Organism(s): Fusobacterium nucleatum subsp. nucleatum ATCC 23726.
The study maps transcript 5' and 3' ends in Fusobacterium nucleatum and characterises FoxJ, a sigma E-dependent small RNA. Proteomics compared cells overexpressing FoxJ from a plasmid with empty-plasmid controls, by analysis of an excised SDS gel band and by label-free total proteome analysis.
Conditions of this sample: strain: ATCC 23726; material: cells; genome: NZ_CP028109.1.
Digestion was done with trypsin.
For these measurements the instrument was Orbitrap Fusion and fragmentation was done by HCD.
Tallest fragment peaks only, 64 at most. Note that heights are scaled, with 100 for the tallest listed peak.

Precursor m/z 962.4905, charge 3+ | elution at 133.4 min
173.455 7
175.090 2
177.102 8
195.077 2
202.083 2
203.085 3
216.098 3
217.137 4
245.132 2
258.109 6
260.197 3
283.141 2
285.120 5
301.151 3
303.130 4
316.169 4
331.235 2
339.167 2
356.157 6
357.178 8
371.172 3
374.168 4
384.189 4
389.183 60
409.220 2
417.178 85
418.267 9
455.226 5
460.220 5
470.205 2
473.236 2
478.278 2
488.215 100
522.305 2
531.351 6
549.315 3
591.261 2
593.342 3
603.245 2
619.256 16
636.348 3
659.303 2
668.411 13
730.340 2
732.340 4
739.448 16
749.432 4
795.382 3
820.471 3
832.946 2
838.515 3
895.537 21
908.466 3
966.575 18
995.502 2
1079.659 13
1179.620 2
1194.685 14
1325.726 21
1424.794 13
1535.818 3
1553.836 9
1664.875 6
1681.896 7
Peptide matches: {"[-17.0265]-QTGFAMLATNSVQEVMDLAGVAHLSALK": 0.99}
Calculated monoisotopic mass: 2884.4463 Da
Bonds covered: 19 of 27
Source protein: Pyruvate synthase (nifJ, D5RD18)
Location: 135-162
Species: Fusobacterium nucleatum
Measured neutral mass: 2884.450 Da
Residues the ladder does not order: Q1-F4, A8-V12, L27-K28
Fragment ions:
173.455 7 none
175.090 2 internal AM-28
177.102 8 none
195.077 2 b2-18
202.083 2 internal NS
203.085 3 internal AM
216.098 3 internal TN
217.137 4 internal ML-28
245.132 2 internal ML
258.109 6 internal QE
260.197 3 y2
283.141 2 internal NSV-18
285.120 5 internal TNS-18
301.151 3 internal NSV
303.130 4 internal TNS
316.169 4 internal AML
331.235 2 y3
339.167 2 internal VQE-18
356.157 6 none
357.178 8 internal VQE
371.172 3 none
374.168 4 internal ATNS
384.189 4 none
389.183 60 a4
409.220 2 internal AHLS
417.178 85 b4
418.267 9 y4
455.226 5 none
460.220 5 a5
470.205 2 b5-18
473.236 2 none
478.278 2 none
488.215 100 b5
522.305 2 none
531.351 6 y5
549.315 3 none
591.261 2 a6
593.342 3 none
603.245 2 none
619.256 16 b6
636.348 3 none
659.303 2 none
668.411 13 y6
730.340 2 none
732.340 4 b7
739.448 16 y7
749.432 4 none
795.382 3 none
820.471 3 none
832.946 2 y16-17^2
838.515 3 y8
895.537 21 y9
908.466 3 none
966.575 18 y10
995.502 2 none
1079.659 13 y11
1179.620 2 none
1194.685 14 y12
1325.726 21 y13
1424.794 13 y14
1535.818 3 y15-18
1553.836 9 y15
1664.875 6 y16-17
1681.896 7 y16